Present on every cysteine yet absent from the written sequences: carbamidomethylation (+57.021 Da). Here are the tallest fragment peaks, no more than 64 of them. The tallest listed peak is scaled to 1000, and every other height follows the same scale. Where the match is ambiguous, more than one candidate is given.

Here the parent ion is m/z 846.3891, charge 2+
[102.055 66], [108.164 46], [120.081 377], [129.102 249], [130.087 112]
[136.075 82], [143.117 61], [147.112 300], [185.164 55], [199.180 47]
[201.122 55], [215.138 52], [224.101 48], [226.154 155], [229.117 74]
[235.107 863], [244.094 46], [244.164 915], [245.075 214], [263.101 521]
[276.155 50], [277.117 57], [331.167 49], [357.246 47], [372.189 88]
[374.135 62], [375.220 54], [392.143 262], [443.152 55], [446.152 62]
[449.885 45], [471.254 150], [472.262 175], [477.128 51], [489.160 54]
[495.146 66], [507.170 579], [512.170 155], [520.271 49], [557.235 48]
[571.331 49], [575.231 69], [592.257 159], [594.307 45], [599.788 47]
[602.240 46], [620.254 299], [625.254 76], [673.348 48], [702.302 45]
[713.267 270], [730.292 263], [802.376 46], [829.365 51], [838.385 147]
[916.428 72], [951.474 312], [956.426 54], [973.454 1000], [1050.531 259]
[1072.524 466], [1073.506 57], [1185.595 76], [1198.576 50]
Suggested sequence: DFEDLVGNESDNIPK (prob. 99%)
Mods: none | Calculated mass: 1690.7686 Da | Error: -2.9 ppm | Cleavages seen: 10 of 14 | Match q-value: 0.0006 | Taxon: Dictyostelium discoideum | Stretches of unproven order: D1-F2, N8-E9, S10-N12
Explained peaks: 147.112 is y1 | 244.164 is y2 | 357.246 is y3 | 673.348 is y6 | 916.428 is y8 | 973.454 is y9 | 1072.524 is y10 | 1185.595 is y11 | 263.101 is b2 | 392.143 is b3 | 507.170 is b4 | 620.254 is b5 | 129.102 is y1-H2O | 130.087 is y1-NH3 | 226.154 is y2-H2O | 956.426 is y9-NH3 | 374.135 is b3-H2O | 489.160 is b4-H2O | 602.240 is b5-H2O | 235.107 is a2 | 592.257 is a5 | 201.122 is int. DL-CO | 229.117 is int. DL | 245.075 is int. ED | 277.117 is int. FE | 446.152 is int. NESD | 102.055 is Imm-E | 120.081 is Imm-F

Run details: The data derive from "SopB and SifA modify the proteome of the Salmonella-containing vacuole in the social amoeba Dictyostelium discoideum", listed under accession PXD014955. The study covers Dictyostelium discoideum and Salmonella enterica subsp. enterica serovar Typhimurium str. 14028S. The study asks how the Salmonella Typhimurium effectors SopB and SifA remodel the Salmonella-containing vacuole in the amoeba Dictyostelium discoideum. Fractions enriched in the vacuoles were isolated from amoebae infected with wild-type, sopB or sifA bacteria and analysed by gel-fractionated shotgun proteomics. Experimental condition: fraction: gel slice 4. Cleaved with trypsin. The spectra come from Q Exactive, and fragmentation was by HCD.